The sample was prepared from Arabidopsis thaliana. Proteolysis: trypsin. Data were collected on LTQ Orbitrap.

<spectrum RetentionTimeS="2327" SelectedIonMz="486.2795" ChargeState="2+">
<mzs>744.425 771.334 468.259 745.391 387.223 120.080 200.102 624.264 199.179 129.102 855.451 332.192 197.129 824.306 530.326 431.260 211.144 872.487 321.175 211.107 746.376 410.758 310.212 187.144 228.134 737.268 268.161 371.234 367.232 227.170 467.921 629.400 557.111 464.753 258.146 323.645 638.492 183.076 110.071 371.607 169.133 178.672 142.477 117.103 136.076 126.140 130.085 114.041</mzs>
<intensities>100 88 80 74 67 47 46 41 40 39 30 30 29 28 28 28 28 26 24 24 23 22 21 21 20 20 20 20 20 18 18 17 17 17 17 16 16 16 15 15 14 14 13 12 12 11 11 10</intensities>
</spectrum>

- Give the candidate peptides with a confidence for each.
  VQDVVVGQK - 0.99

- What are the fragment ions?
    129.102 y1-18
  130.085 y1-17
  211.107 b2-17
  228.134 b2
  258.146 y2-17
  332.192 y3
  431.260 y4
  530.326 y5
  629.400 y6
  744.425 y7
  855.451 y8-17
  872.487 y8

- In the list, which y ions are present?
  y3, y4, y5, y6, y7 and y8.

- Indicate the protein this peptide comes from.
  (thale cress) hypothetical protein (AT9943_LOCUS4134, A0A7G2E1R0), residues 167 to 175 (shared; other genes: 5).